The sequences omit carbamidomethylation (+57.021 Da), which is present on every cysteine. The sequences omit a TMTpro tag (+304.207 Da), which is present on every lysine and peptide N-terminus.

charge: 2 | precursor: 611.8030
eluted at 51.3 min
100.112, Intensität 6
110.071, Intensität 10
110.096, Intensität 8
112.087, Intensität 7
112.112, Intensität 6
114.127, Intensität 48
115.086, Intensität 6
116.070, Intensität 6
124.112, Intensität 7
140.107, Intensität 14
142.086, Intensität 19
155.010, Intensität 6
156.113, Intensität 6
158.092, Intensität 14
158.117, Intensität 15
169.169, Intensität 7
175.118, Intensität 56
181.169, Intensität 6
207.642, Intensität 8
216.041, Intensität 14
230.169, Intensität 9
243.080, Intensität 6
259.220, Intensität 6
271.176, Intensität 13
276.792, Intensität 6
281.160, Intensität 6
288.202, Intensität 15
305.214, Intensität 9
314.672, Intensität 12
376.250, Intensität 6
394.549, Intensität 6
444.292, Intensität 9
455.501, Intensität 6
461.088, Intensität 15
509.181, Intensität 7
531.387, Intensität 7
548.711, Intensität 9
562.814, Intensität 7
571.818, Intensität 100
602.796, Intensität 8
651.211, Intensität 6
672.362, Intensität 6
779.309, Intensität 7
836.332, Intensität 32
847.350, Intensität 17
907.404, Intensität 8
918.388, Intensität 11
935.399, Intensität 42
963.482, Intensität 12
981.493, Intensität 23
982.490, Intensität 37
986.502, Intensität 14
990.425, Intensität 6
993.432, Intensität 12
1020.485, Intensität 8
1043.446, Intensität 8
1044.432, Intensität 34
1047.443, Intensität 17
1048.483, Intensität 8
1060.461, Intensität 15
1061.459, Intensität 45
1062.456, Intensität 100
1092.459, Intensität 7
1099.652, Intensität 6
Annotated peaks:
* 175.118 = y(1)
* 935.399 = b(5)
* 836.332 = b(4)
* 847.350 = y(6)
* 288.202 = y(2)
* 461.088 = internal CY(ph)G
* 216.041 = imm. Y(ph)
* 158.092 = y(1)-NH3
* 271.176 = y(2)-NH3
* 444.292 = y(4)
* 305.214 = whole tag
* 602.796 = prec-H2O++
* 1048.483 = b(6)
* 907.404 = a(5)
* 1020.485 = a(6)
* 112.087 = imm. R-NH3
* 779.309 = b(3)
* 562.814 = prec-H3PO4++
* 376.250 = b(1)
Peptide: ACY(ph)GVLR 99%
PTMs: phosphorylation on Y3
Formula: C44[13C]7H85N12[15N]2O16PS
Calculated mass: 1221.5902 Da
Error: +1.0 ppm
Intensity explained: 29%
Bonds covered: 5 of 6
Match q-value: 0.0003
From protein: Small ribosomal subunit protein uS3 (RPS3, P23396)
Residues: 118-124
Observed mass: 1221.591 Da
Residues whose order the peaks leave open: C2-Y3

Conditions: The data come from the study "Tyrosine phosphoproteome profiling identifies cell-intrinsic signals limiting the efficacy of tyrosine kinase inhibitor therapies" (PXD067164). The material is from Homo sapiens. Sample details: material: cultured cancer cells; medium: RPMI-1640 with 10% FBS; extract: phosphotyrosine peptide immunoprecipitation then Fe-NTA enrichment. Protein digestion was performed with trypsin. Precursors were fragmented using HCD; instrument: Orbitrap Exploris 480.